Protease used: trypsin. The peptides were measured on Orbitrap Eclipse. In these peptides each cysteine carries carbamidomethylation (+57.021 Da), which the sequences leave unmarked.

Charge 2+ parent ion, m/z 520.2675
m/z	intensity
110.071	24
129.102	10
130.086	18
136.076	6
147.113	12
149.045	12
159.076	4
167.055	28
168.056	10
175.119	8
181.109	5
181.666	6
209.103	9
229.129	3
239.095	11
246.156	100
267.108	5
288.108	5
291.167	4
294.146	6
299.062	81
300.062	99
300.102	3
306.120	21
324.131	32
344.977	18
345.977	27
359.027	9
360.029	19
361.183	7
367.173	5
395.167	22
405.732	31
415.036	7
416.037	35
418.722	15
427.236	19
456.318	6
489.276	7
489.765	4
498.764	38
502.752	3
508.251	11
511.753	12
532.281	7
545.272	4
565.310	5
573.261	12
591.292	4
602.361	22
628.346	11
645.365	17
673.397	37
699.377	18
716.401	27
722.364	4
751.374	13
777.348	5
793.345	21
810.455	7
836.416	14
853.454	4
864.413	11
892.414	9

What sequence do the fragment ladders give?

The 2+ precursor at m/z 520.2675 corresponds to a neutral mass of 1038.520 Da.

y ladder as read from the C-terminus, with water plus a proton (19.018) as the base:
y1 175.119: +156.101 = R
y2 246.156: +71.037 = A
y3 361.183: +115.027 = D
y4 532.281: +171.098 = K(+43.01)
y5 645.365: +113.084 = L/I
y6 716.401: +71.036 = A
From the final y ion to the full peptide (MH+): 323.13 = a gap, perhaps H + W

In the b series, reading runs from the N-terminus and begins at a proton (1.007):
b 324.131: +323.124 = a gap, perhaps H + W
b 395.167: +71.036 = A
b 508.251: +113.084 = L/I

Partial sequence: <gap 323.124>ALK[+43.0058]DAR. Read L as L or I.

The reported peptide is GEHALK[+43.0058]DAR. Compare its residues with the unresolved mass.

Gap 323.124 -> GEH (323.123)
Calculated mass 1038.521 Da; observed 1038.520 Da.

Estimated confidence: 90%
Assigned peaks:
175.119 y1+
246.156 y2+
361.183 y3+
532.281 y4+
645.365 y5+
716.401 y6+
427.236 y7++
324.131 b3+
395.167 b4+
508.251 b5+
229.129 y2-NH3+
628.346 y5-NH3+
699.377 y6-NH3+
418.722 y7-NH3++
306.120 b3-H2O+
777.348 b7-NH3+
159.076 a2+
367.173 a4+
511.753 prec-NH3++
110.071 imm. H